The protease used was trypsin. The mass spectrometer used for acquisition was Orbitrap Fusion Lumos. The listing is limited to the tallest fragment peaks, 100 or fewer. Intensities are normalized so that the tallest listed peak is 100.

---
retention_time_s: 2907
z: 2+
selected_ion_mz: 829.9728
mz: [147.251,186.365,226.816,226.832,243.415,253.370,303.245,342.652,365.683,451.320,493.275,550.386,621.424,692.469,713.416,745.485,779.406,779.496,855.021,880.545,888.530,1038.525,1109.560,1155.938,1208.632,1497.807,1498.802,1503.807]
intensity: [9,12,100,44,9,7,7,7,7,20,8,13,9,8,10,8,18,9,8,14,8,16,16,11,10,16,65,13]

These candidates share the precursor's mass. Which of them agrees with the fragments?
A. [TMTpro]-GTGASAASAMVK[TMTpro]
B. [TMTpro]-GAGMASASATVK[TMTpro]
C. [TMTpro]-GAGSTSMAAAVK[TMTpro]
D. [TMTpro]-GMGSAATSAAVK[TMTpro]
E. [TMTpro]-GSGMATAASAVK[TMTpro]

Answer: D
Ion types: b and y; matched: 4 for A, 6 for B, 7 for C, 11 for D and 7 for E.

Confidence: almost certain, 99%
Fragment annotation:
- 451.320: y1
- 550.386: y2
- 621.424: y3
- 692.469: y4
- 779.496: y5
- 880.545: y6
- 493.275: b2
- 779.406: b6
- 1038.525: b9
- 1109.560: b10
- 1208.632: b11